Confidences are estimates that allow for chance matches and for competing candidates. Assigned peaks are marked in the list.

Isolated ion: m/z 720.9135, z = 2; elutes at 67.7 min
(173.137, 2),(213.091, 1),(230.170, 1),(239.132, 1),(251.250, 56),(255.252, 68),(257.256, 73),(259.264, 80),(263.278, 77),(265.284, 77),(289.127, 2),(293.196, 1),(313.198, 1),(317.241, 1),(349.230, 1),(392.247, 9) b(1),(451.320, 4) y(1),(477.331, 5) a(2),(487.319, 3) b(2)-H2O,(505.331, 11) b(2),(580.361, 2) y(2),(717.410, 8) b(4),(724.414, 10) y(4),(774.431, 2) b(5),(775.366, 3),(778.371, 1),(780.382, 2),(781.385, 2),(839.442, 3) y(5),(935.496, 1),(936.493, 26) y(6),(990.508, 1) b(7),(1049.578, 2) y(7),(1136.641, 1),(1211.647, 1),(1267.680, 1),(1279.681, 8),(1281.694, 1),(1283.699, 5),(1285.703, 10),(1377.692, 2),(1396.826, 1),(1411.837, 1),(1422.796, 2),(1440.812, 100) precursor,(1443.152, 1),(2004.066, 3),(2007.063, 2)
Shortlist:
* [+304.2071]-SIPDGSEK[+304.2071] - 90%
PTMs: a TMTpro tag on the N-terminus and a TMTpro tag on K8; Molecular formula: C50[13C]14H107N11[15N]4O21; Theoretical neutral mass: 1439.8117 Da; Intensity explained: 27%; Backbone bonds with an ion: 7 of 7; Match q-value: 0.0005; Stretches of unproven order: none

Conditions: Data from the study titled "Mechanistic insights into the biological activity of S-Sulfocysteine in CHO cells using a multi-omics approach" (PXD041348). organism=Cricetulus griseus. Conditions of this sample: run type: fraction series; strain: CHO-K1 GS; material: cells; extract: tryptic peptides, high pH reversed-phase fraction; fraction: fraction 2. The protease used was trypsin. Instrument of acquisition: timsTOF Pro.